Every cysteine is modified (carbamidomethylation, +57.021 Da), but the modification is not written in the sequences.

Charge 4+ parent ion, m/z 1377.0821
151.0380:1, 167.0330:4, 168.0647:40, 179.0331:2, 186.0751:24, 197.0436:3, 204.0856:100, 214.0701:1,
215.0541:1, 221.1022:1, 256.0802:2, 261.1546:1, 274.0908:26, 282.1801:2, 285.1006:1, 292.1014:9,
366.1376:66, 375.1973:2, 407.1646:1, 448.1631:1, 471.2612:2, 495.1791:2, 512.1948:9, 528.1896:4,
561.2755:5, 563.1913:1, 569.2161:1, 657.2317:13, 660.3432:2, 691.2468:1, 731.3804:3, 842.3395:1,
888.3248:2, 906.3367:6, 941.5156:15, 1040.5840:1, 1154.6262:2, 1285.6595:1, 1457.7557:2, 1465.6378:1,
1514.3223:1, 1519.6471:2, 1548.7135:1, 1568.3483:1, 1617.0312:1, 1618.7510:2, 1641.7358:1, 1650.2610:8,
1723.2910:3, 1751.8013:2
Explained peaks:
m/z 261.1546: y3
m/z 375.1973: y4
m/z 561.2755: y5
m/z 660.3432: y6
m/z 731.3804: y7
m/z 941.5156: y9
m/z 471.2612: y9++
m/z 1040.5840: y10
m/z 1154.6262: y11
m/z 1285.6595: y12
m/z 1457.7557: y14
m/z 285.1006: b2
m/z 448.1631: b3
m/z 563.1913: b4
m/z 691.2468: b5
m/z 906.3367: b7
m/z 221.1022: b2-CH4SO
m/z 842.3395: b7-CH4SO
m/z 888.3248: b7-H2O
m/z 168.0647: ox HexNAc-2H2O
m/z 186.0751: ox HexNAc-H2O
m/z 204.0856: ox HexNAc
m/z 274.0908: ox NeuAc-H2O
m/z 292.1014: ox NeuAc
m/z 366.1376: ox HexHexNAc
m/z 512.1948: ox HexHexNAcFuc
m/z 528.1896: ox Hex2HexNAc
m/z 657.2317: ox HexHexNAcNeuAc
m/z 1548.7135: Y0++
m/z 1650.2610: Y1++
m/z 1723.2910: Y1+Fuc++
m/z 1751.8013: Y2++
m/z 282.1801: internal PIA
Hits:
* M[+15.9949]HYDQSQPPYYNVTAMNVPIAVWNGGK carrying about 2409 Da of N-glycan of unsettled composition: 90%
Measured neutral mass: 5504.299 Da

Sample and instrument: The digest was prepared with trypsin. The fragmentation method was HCD.